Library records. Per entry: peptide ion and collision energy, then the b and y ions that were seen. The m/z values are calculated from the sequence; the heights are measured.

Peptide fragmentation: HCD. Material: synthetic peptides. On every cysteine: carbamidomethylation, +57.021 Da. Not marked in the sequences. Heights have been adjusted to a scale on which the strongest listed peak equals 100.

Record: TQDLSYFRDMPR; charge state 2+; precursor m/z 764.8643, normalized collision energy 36
175.119; 51 = y1
230.114; 31 = b2
272.172; 25 = y2
345.140; 48 = b3
403.212; 100 = y3
518.239; 12 = y4
536.256; 9 = y8^2
592.798; 87 = y9^2
650.311; 10 = y10^2
714.340; 2 = y11^2
1011.489; 15 = b8
1126.516; 55 = b9
1257.557; 8 = b10

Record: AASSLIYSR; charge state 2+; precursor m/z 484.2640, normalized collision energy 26
143.081; 34 = b2
175.119; 4 = y1
230.114; 11 = b3
262.151; 8 = y2
317.146; 3 = b4
326.195; 5 = y5^2
369.711; 2 = y6^2
413.227; 5 = y7^2
425.214; 57 = y3
430.230; 8 = b5
538.298; 100 = y4
651.382; 46 = y5
738.414; 39 = y6
825.446; 92 = y7
896.484; 7 = y8

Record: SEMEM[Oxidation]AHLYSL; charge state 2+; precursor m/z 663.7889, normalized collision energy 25
110.071; 1 = H immonium
132.102; 20 = y1
217.082; 100 = b2
219.134; 89 = y2
348.122; 13 = b3
382.197; 10 = y3
473.194; 6 = b8^2
477.165; 9 = b4
495.281; 2 = y4
554.726; 8 = b9^2
555.752; 39 = y9^2
598.242; 20 = b10^2
620.273; 3 = y10^2
624.200; 4 = b5
695.237; 3 = b6
703.377; 15 = y6
832.296; 10 = b7
850.413; 30 = y7
945.380; 31 = b8
979.455; 56 = y8
1108.444; 68 = b9
1110.496; 78 = y9
1195.476; 13 = b10

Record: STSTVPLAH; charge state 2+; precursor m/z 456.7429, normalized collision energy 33
156.077; 65 = y1
189.087; 30 = b2
219.129; 3 = y4^2
227.114; 38 = y2
340.198; 5 = y3
377.167; 1 = b4
437.251; 100 = y4
536.319; 12 = y5
637.367; 5 = y6
724.399; 16 = y7